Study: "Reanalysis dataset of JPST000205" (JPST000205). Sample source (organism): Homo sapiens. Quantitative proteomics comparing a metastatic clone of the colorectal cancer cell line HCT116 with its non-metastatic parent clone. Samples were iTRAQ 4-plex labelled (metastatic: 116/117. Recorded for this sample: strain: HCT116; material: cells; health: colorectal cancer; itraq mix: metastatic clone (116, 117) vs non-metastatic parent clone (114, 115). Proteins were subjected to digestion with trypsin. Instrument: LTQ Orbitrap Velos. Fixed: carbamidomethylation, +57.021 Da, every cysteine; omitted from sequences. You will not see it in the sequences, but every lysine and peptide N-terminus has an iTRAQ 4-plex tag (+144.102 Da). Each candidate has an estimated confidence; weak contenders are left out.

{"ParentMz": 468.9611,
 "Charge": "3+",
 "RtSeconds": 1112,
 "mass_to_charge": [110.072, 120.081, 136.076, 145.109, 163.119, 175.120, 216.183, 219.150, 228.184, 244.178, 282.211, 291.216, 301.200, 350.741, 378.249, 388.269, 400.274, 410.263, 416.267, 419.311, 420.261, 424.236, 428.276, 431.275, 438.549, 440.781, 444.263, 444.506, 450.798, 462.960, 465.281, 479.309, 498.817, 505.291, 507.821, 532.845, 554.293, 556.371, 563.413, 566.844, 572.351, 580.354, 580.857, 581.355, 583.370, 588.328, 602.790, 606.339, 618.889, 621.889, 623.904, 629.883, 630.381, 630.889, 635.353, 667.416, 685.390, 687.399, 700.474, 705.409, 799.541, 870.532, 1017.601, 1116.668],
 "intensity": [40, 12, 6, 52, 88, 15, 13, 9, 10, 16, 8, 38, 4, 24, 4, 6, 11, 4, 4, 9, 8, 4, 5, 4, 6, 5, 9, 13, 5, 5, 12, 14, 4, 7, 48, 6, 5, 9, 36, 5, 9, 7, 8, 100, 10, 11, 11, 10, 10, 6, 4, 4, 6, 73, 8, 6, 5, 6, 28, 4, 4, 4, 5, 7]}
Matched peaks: 581.355 y8 2+, 145.109 cleaved tag, 507.821 y7 2+, 110.072 H immonium, 291.216 y1, 563.413 y2, 700.474 y3, 350.741 y3 2+, 244.178 b1, 479.309 y6 2+, 216.183 a1, 120.081 F immonium, 588.328 b5-H2O, 400.274 y4 2+, 606.339 b5, 572.351 y8-H2O 2+, 282.211 y2 2+, 505.291 b4, 687.399 b6-H2O, 450.798 y5 2+, 462.960 precursor-H2O 3+, 705.409 b6, 799.541 y4, 410.263 internal-HK, 498.817 y7-H2O 2+
Ranked matches:
- VFGGTVHKK | 99%
Mods: only the fixed ones; Monoisotopic mass: 1403.8614 Da; Explained intensity: 55%; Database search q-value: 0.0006; Protein match: GMP synthase [glutamine-hydrolyzing] (GMPS, P49915); Position in protein: 113-121; Observed mass: 1403.861 Da; Residues the ladder does not order: none